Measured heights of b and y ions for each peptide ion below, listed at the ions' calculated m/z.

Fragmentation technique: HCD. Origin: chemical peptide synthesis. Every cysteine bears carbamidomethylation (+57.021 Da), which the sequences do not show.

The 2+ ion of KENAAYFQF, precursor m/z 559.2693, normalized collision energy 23
166.086 67 y1+
257.635 1 b5++
258.145 1 b2+
294.145 30 y2+
339.166 8 b6++
372.188 3 b3+
412.701 30 b7++
441.213 17 y3+
443.225 9 b4+
476.730 19 b8++
514.262 34 b5+
604.277 7 y4+
675.314 2 y5+
677.325 100 b6+
746.351 1 y6+
824.394 50 b7+
860.394 1 y7+
952.452 45 b8+

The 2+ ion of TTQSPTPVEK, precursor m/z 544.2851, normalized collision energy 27
147.113 22 y1+
203.103 58 b2+
276.155 10 y2+
331.161 11 b3+
335.692 16 y6++
418.193 18 b4+
443.237 37 y8++
472.277 32 y4+
670.377 89 y6+
757.409 100 y7+
885.468 68 y8+

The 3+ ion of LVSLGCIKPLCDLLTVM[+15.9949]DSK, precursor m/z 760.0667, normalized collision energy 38
147.113 14 y1+
213.160 100 b2+
234.145 54 y2+
298.141 3 y5++
300.192 34 b3+
349.172 27 y3+
470.297 2 b5+
496.207 38 y4+
595.276 23 y5+
599.278 23 y10++
630.328 4 b6+
696.323 38 y6+
704.347 4 y12++
743.412 3 b7+
768.394 9 y13++
809.407 18 y7+
922.491 8 y8+
933.462 5 y16++
990.004 2 y17++
1033.520 4 y18++
1037.518 5 y9+
1197.549 6 y10+
1310.633 2 y11+
1356.701 3 b12+
1407.686 27 y12+
1535.781 4 y13+

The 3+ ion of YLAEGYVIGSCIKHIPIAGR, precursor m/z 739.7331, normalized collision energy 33
175.119 30 y1+
277.155 76 b2+
303.178 16 y3+
348.192 21 b3+
416.262 21 y4+
477.234 6 b4+
513.314 100 y5+
582.837 6 y10++
626.398 20 y6+
654.864 25 y12++
711.406 31 y13++
760.940 29 y14++
763.457 40 y7+
796.401 8 b14++
842.472 15 y15++
870.983 37 y16++
891.552 12 y8+
935.504 36 y17++
971.022 59 y18++
1308.720 29 y12+

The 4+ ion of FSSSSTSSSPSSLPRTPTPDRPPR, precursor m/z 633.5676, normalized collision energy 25
175.119 4 y1+
235.108 29 b2+
263.166 6 y4++
322.140 4 b3+
409.172 5 b4+
558.641 15 y15+++
587.652 14 y16+++
616.662 51 y17+++
645.357 3 y11++
645.673 100 y18+++
679.355 81 y19+++
708.366 79 y20+++
737.377 50 y21+++
766.388 88 y22+++
795.398 32 y23+++
837.458 5 y15++
924.490 4 y17++

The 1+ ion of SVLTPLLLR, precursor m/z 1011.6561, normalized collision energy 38
175.119 100 y1+
187.108 65 b2+
288.203 14 y2+
300.192 39 b3+
401.239 29 b4+
401.287 10 y3+
498.292 11 b5+
611.424 38 y5+
712.472 7 y6+
724.460 3 b7+
825.556 4 y7+